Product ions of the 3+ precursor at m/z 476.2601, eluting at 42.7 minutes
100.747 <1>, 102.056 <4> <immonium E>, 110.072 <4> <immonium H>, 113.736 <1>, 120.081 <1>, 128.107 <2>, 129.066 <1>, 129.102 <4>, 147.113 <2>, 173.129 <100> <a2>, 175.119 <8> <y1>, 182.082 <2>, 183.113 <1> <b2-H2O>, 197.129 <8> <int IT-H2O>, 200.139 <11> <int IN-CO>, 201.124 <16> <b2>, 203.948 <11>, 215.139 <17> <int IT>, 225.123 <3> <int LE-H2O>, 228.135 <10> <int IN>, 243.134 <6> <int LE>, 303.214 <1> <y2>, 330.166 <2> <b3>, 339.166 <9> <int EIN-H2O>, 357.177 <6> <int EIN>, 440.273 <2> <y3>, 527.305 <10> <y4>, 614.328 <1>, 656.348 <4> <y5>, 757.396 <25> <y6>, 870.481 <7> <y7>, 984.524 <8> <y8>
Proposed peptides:
  SLEINITESHKR	almost certain
Chemical formula: C60H103N19O21 | Monoisotopic mass: 1425.7576 Da | Mass error: +0.6 ppm | Explained intensity: 91% | Cleavages seen: 10 of 11 | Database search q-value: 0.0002 | Residues whose order the peaks leave open: S1-L2

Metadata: Protease: trypsin. The instrument in this experiment was Q Exactive.